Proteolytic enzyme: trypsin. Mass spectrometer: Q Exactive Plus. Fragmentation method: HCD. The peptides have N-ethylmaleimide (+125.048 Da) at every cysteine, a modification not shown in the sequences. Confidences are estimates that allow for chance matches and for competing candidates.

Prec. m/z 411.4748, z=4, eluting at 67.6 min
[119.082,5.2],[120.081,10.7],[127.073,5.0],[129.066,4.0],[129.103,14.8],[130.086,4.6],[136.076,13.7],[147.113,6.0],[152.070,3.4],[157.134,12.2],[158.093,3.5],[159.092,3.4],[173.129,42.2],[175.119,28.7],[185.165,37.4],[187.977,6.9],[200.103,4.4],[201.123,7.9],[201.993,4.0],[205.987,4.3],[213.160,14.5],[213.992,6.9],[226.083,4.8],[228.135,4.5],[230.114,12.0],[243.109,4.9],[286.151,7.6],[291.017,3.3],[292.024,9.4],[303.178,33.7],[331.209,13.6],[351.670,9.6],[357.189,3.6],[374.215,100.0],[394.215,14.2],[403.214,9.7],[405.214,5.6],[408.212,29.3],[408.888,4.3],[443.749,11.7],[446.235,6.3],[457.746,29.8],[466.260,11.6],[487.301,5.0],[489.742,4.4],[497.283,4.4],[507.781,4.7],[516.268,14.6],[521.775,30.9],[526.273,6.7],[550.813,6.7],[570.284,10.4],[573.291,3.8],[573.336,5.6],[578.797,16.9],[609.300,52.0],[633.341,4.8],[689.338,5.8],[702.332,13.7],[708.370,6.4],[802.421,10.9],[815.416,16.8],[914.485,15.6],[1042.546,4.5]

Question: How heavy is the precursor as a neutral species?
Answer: It comes to 1641.870 Da, via (m/z − 1.00728) × 4.

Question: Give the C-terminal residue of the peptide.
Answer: Residue: arginine (R).

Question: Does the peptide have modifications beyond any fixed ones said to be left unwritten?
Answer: None.

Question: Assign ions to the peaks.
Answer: 175.119 y1 +R, 303.178 y2 +Q, 374.215 y3 +A, 487.301 y4 +I, 573.291 b5, 702.332 b6 +E, 351.670 b6++, 815.416 b7 +I, 408.212 b7++, 914.485 b8 +V, 457.746 b8++, 1042.546 b9 +Q, 521.775 b9++, 578.797 b10++ +N, 158.093 y1-NH3, 286.151 y2-NH3, 357.189 y3-NH3, 570.284 b10-NH3++, 157.134 a2, 185.165 internal-IV-CO, 200.103 internal-AQ, 213.160 internal-IV, 228.135 internal-LN, 243.109 internal-QN

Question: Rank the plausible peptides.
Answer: ALNHHEIVQNIAQR
Posterior probability: 99%

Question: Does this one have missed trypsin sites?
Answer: There are none.

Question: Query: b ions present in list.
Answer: b5, b6, b7, b8, b9 and b10.